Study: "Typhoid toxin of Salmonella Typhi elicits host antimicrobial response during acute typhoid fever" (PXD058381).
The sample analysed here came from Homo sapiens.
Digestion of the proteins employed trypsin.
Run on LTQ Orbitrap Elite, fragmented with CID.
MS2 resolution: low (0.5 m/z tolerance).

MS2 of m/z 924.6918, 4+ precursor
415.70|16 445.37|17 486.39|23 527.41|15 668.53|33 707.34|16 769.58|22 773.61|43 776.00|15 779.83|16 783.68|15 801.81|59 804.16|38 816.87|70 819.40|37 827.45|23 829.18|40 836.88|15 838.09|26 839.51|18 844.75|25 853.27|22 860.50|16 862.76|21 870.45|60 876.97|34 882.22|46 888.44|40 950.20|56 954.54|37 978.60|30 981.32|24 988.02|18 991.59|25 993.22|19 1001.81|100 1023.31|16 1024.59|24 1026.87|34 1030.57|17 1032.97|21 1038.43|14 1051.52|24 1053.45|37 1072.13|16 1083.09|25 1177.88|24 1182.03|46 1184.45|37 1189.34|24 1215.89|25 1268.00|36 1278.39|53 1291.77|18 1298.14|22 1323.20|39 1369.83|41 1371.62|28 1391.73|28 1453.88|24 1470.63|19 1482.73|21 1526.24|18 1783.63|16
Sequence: unknown
Neutral mass: 3694.738 Da